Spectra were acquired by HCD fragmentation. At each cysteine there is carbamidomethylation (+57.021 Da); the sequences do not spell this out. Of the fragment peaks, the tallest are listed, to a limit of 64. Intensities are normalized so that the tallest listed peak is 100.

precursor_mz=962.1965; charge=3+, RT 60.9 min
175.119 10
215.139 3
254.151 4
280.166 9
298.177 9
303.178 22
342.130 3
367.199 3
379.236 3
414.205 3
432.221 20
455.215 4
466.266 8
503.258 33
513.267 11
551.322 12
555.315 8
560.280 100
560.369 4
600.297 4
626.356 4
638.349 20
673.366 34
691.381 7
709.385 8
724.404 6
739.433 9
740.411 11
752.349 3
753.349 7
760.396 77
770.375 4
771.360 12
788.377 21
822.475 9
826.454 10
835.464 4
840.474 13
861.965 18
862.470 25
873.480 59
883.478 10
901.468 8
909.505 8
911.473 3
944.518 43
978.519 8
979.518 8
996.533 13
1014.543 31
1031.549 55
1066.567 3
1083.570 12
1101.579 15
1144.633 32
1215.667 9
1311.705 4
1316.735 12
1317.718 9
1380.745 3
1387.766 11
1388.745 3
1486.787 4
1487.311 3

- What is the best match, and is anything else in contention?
  STSPTTNVLLSPLSVATALSALSLGAEQR, probability 0.99

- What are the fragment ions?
    175.119 y1 +R
  303.178 y2 +Q
  432.221 y3 +E
  503.258 y4 +A
  560.280 y5 +G
  673.366 y6 +L
  760.396 y7 +S
  873.480 y8 +L
  944.518 y9 +A
  1031.549 y10 +S
  1144.633 y11 +L
  1215.667 y12 +A
  1387.766 y14 +AT
  788.377 b8
  901.468 b9 +L
  1014.543 b10 +L
  1101.579 b11 +S
  835.464 y17-17^2
  770.375 b8-18
  771.360 b8-17
  996.533 b10-18
  1083.570 b11-18
  1380.745 b14-18
  280.166 internal LSP-18
  298.177 internal LSP
  513.267 internal PTTNV
  626.356 internal PTTNVL

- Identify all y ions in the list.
  y1, y2, y3, y4, y5, y6, y7, y8, y9, y10, y11, y12 and y14.